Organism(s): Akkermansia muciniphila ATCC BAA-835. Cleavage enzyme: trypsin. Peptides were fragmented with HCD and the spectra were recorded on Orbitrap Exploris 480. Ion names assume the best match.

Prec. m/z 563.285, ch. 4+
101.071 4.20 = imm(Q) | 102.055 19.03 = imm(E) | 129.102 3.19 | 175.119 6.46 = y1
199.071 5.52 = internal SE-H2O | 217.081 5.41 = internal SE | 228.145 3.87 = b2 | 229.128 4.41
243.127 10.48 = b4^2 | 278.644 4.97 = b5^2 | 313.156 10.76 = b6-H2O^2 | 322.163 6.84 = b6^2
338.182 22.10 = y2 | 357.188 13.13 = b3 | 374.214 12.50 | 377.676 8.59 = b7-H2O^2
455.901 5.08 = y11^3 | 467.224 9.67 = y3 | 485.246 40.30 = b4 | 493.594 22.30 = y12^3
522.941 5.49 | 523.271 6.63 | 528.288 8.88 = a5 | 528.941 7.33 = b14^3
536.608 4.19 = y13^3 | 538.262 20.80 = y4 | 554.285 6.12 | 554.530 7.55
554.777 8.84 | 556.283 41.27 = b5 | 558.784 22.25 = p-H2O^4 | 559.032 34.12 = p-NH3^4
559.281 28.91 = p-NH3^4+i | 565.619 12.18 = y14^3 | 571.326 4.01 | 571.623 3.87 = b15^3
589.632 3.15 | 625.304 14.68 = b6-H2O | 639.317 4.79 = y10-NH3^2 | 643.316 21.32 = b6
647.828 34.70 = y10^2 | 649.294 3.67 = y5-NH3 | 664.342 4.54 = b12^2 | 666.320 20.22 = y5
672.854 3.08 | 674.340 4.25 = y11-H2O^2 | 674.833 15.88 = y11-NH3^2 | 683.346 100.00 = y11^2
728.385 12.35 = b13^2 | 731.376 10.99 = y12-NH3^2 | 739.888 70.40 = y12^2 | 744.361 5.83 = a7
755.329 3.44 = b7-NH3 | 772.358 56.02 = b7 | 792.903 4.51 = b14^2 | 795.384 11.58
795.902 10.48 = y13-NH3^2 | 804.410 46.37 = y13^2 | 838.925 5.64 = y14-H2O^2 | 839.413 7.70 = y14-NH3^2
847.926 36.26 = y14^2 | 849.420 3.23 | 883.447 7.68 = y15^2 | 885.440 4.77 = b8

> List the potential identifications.
1. RAEQASELASRQKEQAEYR, very high, 99%

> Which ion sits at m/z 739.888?
m/z 739.888 is labelled y12^2, which refers to the last 12 residues (LASRQKEQAEYR), charge 2+.